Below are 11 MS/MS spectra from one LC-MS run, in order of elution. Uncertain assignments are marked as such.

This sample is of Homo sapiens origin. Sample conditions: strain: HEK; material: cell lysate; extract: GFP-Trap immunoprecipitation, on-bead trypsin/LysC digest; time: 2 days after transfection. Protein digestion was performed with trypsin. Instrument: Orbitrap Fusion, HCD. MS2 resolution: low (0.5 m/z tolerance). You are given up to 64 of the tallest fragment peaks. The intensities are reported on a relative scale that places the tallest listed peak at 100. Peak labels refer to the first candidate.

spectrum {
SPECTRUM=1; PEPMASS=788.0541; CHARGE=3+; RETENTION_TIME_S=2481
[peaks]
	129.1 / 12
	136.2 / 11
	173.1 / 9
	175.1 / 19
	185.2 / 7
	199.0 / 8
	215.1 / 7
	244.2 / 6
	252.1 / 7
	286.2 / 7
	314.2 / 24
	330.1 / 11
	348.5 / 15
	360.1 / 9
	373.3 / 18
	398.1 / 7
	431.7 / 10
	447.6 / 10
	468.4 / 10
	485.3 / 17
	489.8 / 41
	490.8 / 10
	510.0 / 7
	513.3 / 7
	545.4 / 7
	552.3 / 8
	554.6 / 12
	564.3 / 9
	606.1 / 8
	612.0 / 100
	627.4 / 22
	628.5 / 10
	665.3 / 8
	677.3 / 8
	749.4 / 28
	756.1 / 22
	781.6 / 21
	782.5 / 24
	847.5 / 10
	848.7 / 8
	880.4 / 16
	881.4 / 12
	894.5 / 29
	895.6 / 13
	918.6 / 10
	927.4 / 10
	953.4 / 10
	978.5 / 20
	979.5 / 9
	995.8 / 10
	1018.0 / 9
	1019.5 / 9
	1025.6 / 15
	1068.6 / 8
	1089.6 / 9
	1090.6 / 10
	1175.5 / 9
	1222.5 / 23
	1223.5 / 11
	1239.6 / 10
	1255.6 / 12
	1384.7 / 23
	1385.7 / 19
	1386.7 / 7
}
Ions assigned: y(1) 175.1, y(3)^2 173.1, y(6) 627.4, y(6)^2 314.2, y(8) 881.4, y(9) 978.5, y(9)^2 489.8, y(10)^2 554.6, y(18)^2 995.8, b(3) 373.3, b(7) 781.6, b(8) 894.5, b(9) 1025.6, b(10)^2 564.3, b(11) 1255.6, b(12) 1384.7, y(10)-17 1090.6, y(10)-18^2 545.4, y(12)-98 1239.6, b(8) 13C 895.6, y(9) 13C 979.5, b(12) 13C 1385.7
Sequence: SERPPTILMTEEPSS(ph)PKGAVR, highly likely, 95%
Mods: phosphorylation on S15
Precursor error: +0.2 ppm
Share of listed intensity explained: 40%
Protein's organism: Homo sapiens
Measured neutral mass: 2361.140 Da
Residues whose order the peaks leave open: S1-R3, P4-I7, S14-S15, P16-G18, A19-V20

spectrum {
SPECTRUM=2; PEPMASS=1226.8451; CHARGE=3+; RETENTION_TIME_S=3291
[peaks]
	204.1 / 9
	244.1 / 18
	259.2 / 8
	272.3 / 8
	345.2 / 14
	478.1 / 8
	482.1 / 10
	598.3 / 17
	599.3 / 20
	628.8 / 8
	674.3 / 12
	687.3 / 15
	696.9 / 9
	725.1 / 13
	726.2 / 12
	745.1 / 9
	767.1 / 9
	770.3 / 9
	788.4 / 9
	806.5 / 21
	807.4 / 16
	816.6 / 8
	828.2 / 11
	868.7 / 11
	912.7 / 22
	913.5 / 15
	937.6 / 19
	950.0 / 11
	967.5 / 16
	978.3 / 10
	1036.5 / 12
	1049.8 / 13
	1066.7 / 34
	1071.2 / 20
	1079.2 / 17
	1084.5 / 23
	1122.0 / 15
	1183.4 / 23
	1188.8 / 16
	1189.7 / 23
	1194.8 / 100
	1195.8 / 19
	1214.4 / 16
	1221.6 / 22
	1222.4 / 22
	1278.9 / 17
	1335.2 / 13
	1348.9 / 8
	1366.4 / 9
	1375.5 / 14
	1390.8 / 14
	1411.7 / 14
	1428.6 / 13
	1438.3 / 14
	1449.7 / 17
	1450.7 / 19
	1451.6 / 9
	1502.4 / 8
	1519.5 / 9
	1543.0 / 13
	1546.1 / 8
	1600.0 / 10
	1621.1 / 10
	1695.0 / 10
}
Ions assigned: y(2) 244.1, y(3) 345.2, y(4) 482.1, y(7) 806.5, y(8) 937.6, b(5) 598.3, b(10) 1084.5, b(13) 1449.7, y(7)-18 788.4, y(23)-98^2 1335.2, b(8) or b(16)^2 912.7
Sequence: TRQPDAKDGDSYDPYDFS(ph)DTEEEMPQVHTPK, about even, 55% or TRQPDAKDGDSYDPYDFSDT(ph)EEEMPQVHTPK, less likely, 20% or TRQPDAKDGDSYDPY(ph)DFSDTEEEMPQVHTPK, less likely, 5%
The doubt is over which residue is modified.
Protein's organism: Homo sapiens
Measured neutral mass: 3677.513 Da

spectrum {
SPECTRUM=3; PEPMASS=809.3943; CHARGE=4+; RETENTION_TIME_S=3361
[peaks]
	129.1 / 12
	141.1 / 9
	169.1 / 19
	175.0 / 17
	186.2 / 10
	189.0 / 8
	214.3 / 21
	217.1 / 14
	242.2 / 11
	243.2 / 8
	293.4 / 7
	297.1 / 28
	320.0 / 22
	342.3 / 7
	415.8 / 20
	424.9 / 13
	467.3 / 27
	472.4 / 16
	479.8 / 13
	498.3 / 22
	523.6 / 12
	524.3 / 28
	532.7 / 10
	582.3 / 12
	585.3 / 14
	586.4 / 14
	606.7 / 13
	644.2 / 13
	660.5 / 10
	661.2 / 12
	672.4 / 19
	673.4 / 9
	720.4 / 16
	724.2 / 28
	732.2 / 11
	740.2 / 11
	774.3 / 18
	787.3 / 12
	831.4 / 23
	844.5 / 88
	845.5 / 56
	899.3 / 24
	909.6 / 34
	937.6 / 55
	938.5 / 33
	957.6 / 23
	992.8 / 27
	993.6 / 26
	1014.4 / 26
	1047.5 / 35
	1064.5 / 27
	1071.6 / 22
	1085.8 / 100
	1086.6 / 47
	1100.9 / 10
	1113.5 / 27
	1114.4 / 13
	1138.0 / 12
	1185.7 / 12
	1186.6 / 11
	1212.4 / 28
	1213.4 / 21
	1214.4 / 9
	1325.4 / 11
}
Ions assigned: y(1) 175.0, y(3) 467.3, y(4) 582.3, y(7) 899.3, y(8) 1014.4, y(9) 1113.5, y(10) 1212.4, y(17)^2 937.6, y(20)^2 1085.8, y(20)^3 724.2, b(2) 242.2, b(7) 720.4, b(8)^2 424.9, b(10) 1064.5, b(8)-17 831.4, b(10)-17 1047.5, y(9) 13C 1114.4, y(10) 13C 1213.4
Sequence: QIVQHGGQLCPAQGPGVTHIVVDEGMDYER isolated at M+1, highly likely, 90%
Protein's organism: Homo sapiens
Measured neutral mass: 3233.548 Da (M+1 peak)

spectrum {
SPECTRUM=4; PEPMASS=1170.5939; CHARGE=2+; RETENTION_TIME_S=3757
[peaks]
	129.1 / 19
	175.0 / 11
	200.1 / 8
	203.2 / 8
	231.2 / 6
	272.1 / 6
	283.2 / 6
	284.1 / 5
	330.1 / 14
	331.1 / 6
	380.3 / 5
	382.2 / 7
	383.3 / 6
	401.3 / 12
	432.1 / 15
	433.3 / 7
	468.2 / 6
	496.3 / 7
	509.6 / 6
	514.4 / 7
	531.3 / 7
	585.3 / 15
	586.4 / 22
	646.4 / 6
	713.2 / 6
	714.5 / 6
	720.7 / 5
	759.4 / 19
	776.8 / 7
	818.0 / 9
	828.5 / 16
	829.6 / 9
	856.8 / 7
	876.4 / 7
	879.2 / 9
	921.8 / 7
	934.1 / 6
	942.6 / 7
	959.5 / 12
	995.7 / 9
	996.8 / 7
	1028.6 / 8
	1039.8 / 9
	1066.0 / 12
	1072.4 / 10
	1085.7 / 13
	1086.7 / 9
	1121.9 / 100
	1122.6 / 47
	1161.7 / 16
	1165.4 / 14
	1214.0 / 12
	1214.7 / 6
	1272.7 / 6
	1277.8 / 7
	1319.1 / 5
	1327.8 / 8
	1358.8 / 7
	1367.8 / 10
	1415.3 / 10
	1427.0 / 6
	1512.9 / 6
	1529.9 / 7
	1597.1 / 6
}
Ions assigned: y(4) 432.1, y(5) 531.3, y(6) 646.4, y(7) 759.4, y(10) 1085.7, y(13) 1512.9, b(2) 231.2, b(3) 330.1, b(4) 401.3, b(6) 585.3, b(8) 828.5, b(9) 959.5, y(1)-18 129.1, y(2)-18 200.1, y(14)-98 1529.9, y(17)-98^2 921.8, b(5)-18 496.3, b(9)-17 942.6, a(2) 203.2, p-98^2 1121.9, p-18^2 1161.7, b(8) 13C 829.6, y(10) 13C 1086.7
Sequence: TEVALAKDMES(ph)PTKLDVTLAK, highly likely, 95%
Mods: phosphorylation on S11
Precursor error: +1.6 ppm
Share of listed intensity explained: 48%
Protein's organism: Homo sapiens
Measured neutral mass: 2339.173 Da
Residues whose order the peaks leave open: T1-E2, L5-A6, K7-D8, E10-S11, P12-K14, T18-K21

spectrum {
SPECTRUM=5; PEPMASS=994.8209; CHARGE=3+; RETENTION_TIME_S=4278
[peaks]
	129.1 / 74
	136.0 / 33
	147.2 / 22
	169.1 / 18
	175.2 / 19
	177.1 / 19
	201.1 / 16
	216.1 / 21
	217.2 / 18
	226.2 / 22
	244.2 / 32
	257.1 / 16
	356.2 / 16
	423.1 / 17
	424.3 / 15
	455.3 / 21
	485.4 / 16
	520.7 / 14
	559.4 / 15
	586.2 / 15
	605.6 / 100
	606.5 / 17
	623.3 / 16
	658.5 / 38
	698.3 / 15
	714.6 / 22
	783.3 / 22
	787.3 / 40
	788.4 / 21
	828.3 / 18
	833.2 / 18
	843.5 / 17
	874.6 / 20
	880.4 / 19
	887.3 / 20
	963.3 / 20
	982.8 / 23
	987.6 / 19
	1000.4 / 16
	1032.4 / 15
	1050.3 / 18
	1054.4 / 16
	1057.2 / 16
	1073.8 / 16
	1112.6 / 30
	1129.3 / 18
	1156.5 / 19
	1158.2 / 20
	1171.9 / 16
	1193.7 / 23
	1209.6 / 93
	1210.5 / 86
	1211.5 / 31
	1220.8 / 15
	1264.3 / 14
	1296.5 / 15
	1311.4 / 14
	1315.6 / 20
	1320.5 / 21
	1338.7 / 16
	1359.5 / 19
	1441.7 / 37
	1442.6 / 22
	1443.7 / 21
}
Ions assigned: y(1) 147.2, y(2) 244.2, y(4) 455.3, y(8) 787.3, y(11) 1112.6, y(12) 1209.6, y(12)^2 605.6, y(13) 1338.7, y(14) 1441.7, b(8) 987.6, b(11) 1315.6, b(11)^2 658.5, y(1)-18 129.1, y(2)-18 226.2, b(4)-17 or b(8)-18^2 485.4, y(8) 13C 788.4, y(12) 13C 1210.5, y(14) 13C 1442.6
Sequence: FEKPENEIEAQLICEPPIN[+0.9840]GSSTPNPK, highly likely, 85%
Protein's organism: Homo sapiens
Measured neutral mass: 2981.441 Da

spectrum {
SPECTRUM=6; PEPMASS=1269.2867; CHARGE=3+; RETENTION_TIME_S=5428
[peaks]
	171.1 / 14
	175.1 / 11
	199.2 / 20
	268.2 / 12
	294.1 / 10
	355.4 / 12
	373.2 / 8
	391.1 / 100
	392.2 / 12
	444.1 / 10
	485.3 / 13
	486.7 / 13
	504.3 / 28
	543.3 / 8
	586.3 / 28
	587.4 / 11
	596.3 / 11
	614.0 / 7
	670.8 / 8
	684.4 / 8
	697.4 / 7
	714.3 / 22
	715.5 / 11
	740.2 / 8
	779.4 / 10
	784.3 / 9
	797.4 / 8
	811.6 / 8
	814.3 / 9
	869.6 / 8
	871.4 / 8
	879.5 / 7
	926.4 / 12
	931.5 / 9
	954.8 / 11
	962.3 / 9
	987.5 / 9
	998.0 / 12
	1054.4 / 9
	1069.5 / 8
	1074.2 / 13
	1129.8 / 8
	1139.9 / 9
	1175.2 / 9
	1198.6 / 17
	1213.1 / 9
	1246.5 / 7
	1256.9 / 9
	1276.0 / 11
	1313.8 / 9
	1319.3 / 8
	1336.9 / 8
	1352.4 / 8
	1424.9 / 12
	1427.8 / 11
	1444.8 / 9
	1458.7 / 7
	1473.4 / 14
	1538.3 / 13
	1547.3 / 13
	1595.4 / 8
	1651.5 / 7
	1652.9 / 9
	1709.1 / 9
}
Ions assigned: y(3) 294.1, y(4) 391.1, y(5) 504.3, y(25)^2 1246.5, b(6) 596.3, b(11) 1069.5, b(12) 1198.6, b(13) 1313.8, b(14)^2 714.3, b(19)^2 931.5, b(31)^2 1538.3, b(33)^2 1651.5, y(2)-18 175.1, y(4)-18 373.2, b(8)-17 779.4, b(9)-18 879.5, y(4) 13C 392.2
Sequence: THSQAASLTTAEDLASSCSSNTVVANGKDVELLLPTSS isolated at M+1, more likely than not, 75% or THSQAASLTTAEDLASSCSSNTVVAN[+0.9840]GKDVELLLPTSS, less likely, 15%
Protein's organism: Homo sapiens
Measured neutral mass: 3804.838 Da (M+1 peak)

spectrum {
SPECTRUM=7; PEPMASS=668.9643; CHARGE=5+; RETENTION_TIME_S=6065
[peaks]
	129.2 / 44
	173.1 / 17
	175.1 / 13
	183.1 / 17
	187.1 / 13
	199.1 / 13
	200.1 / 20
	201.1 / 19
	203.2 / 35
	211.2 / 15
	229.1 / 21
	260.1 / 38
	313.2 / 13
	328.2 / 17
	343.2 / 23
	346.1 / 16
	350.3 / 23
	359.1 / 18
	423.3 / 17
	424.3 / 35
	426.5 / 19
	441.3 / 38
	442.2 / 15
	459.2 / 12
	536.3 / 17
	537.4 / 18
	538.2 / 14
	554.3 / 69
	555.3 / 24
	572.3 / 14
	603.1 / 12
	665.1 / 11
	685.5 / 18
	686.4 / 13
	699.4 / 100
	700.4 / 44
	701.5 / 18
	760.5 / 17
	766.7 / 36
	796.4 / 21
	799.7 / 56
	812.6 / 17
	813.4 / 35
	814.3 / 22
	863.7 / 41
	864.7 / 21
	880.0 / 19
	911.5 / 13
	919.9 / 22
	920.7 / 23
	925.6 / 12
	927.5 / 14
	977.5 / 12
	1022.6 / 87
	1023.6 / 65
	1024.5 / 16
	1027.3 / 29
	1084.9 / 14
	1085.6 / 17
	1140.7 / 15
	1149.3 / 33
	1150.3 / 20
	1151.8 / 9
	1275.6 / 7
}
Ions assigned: y(1) 175.1, y(6) 699.4, y(6)^2 350.3, y(7) 812.6, y(8) 925.6, y(9) 1022.6, y(15)^2 863.7, y(18)^2 1027.3, y(19)^2 1084.9, y(20)^2 1149.3, y(20)^3 766.7, y(21)^3 799.7, b(2) 200.1, b(5) 441.3, b(6) 554.3, b(7) 685.5, b(8) 813.4, b(2)-17 183.1, b(5)-18 423.3, b(6)-18 536.3, b(6)-17 537.4, b(8)-17 796.4, b(9)-17 927.5, b(5) 13C 442.2, b(6) 13C 555.3, y(6) 13C 700.4, b(8) 13C 814.3, y(9) 13C 1023.6
Sequence: QAALGIMQMVEDTLIEHAHTKPLLPSQLVR isolated at M+1, highly likely, 90%
Mods: none
Share of listed intensity explained: 58%
Protein's organism: Homo sapiens
Measured neutral mass: 3339.785 Da (M+1 peak)
Residues whose order the peaks leave open: Q1-A2, A3-G5, T13-I15, E16-K21, P25-V29

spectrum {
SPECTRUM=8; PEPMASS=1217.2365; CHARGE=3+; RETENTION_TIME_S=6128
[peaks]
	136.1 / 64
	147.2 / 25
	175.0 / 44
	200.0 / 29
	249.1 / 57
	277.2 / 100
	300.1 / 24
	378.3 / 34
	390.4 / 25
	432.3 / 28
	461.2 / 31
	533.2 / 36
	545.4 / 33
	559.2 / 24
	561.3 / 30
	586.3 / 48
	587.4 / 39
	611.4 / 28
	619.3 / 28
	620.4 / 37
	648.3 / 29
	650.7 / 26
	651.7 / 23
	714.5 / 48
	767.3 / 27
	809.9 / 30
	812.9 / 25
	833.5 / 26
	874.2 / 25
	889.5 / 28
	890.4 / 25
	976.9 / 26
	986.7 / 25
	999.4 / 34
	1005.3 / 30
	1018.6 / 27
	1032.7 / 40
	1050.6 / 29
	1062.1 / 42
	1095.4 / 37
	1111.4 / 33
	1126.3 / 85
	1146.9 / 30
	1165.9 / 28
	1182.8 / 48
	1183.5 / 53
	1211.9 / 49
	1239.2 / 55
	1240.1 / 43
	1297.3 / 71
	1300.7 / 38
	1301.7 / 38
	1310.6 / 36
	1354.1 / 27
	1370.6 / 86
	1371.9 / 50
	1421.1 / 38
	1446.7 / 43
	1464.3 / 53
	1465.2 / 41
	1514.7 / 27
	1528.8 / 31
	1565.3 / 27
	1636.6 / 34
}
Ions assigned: y(1) 175.0, y(4) 545.4, y(7) 889.5, y(8) 1018.6, y(11) 1300.7, y(11)^2 650.7, y(15)^2 809.9, y(19)^2 1062.1, y(20)^2 1126.3, y(21)^2 1183.5, y(23)^2 1297.3, y(24)^2 1370.6, y(25)^2 1421.1, y(26)^3 976.9, y(27)^2 1528.8, b(2) 277.2, b(3) 378.3, y(14)-17 1514.7, a(2) 249.1, y(29)^2 or b(30)-18^2 1636.6, Imm-Y 136.1, y(11) 13C 1301.7
Sequence: LYTTDQSTFDILQ(deam)DLEFSSGSPGKETNESPWR, more likely than not, 65% or LYTTDQSTFDILQDLEFSSGSPGKETNESPWR isolated at M+1, less likely, 10%
Measured neutral mass: 3648.688 Da

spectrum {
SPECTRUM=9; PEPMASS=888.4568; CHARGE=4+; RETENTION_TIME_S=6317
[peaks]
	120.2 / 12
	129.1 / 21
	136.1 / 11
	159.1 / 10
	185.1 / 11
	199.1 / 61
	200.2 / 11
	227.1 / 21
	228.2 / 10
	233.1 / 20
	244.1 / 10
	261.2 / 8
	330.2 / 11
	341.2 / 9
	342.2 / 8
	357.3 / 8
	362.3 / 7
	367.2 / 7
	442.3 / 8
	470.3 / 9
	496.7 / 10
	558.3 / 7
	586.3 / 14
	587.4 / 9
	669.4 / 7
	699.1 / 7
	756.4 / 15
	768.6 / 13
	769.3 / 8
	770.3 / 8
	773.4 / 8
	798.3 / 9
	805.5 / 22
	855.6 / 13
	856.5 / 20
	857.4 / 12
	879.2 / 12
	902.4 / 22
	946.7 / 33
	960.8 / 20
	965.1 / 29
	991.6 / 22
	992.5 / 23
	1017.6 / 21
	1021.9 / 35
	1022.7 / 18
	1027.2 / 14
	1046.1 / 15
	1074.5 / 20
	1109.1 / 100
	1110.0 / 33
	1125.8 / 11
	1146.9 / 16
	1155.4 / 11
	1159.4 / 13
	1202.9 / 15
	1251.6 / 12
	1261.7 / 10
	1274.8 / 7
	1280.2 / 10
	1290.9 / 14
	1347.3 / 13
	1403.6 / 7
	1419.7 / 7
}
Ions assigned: y(6) 756.4, y(7) 855.6, y(8) 992.5, y(8)^2 496.7, y(9) 1155.4, y(13)^2 805.5, y(18)^2 1125.8, y(23)^2 1403.6, y(24)^3 965.1, y(26)^3 1021.9, y(28)^3 1074.5, b(2) 227.1, b(3) 330.2, y(3)-18 341.2, y(10)-17 1251.6, b(5)-18 470.3, a(2) 199.1, Imm-F 120.2, Imm-Y 136.1
Sequence: IICSAGLSLLAEERQENLPDEIYHVYSFALR isolated at M+1, about even, 55% or IICSAGLSLLAEERQEN[+0.9840]LPDEIYHVYSFALR, less likely, 25% or IICSAGLSLLAEERQ[+0.9840]ENLPDEIYHVYSFALR, less likely, 5%
Protein's organism: Homo sapiens
Measured neutral mass: 3549.798 Da (M+1 peak)

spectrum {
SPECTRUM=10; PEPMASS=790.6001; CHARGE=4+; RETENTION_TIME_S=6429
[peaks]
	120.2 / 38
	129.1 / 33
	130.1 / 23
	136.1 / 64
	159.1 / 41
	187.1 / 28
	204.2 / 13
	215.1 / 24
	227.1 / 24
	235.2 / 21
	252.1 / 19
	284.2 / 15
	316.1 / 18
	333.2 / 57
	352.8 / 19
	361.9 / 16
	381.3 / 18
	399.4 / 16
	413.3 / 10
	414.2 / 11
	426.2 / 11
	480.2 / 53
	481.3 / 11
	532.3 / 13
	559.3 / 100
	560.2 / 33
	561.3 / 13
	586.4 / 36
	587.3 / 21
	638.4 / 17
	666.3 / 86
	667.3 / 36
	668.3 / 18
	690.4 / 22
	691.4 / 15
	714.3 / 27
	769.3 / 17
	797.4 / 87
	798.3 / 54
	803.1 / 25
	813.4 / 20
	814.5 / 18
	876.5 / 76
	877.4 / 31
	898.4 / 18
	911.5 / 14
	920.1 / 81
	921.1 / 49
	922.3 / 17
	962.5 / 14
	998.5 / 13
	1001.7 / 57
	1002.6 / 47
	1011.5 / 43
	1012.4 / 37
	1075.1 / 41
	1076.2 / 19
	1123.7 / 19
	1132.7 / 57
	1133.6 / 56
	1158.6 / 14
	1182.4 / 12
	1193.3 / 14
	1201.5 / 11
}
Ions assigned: none
Sequence: unassigned
Measured neutral mass: 3158.371 Da

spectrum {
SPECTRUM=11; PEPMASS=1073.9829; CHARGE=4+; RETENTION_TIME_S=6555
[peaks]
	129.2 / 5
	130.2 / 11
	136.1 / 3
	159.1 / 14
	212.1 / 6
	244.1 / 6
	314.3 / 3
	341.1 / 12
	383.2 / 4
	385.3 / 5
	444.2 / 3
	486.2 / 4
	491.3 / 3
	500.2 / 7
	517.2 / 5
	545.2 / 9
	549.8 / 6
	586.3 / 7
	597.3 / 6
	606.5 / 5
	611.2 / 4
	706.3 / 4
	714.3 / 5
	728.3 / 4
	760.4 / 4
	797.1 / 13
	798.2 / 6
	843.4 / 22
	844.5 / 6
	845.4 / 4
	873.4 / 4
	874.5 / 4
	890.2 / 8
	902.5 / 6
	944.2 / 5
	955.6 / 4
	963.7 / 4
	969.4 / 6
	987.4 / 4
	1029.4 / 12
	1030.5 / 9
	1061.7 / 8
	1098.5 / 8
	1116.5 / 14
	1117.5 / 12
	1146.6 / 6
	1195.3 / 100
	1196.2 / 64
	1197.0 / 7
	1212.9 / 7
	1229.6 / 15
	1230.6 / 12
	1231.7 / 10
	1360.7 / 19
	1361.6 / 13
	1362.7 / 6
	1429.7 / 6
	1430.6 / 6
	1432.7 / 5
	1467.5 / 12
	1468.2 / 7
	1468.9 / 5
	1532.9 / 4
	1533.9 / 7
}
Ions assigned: y(5) 597.3, y(6) 760.4, y(7) 873.4, y(14)^2 890.2, y(19)^2 1146.6, y(20)^2 1195.3, y(26)^2 1532.9, b(3) 385.3, b(4) 486.2, b(6) 728.3, b(7) 843.4, b(8) 1029.4, b(9) 1116.5, b(10) 1229.6, y(1)-17 130.2, b(9)-18 1098.5, y(13)^2 or y(20)^3 797.1, Imm-Y 136.1, Imm-W 159.1, b(7) 13C 844.5, b(8) 13C 1030.5, b(9) 13C 1117.5, b(10) 13C 1230.6
Sequence: RVETNQDWSLM[+15.9949]CPNE[-18.0106]CPGLDEVWGEEFEKLYASYEK, less likely, 25% or RVETNQDWS[-18.0106]LM[+15.9949]CPNECPGLDEVWGEEFEKLYASYEK, less likely, 10%
The doubt is over which residue is modified.
Measured neutral mass: 4291.902 Da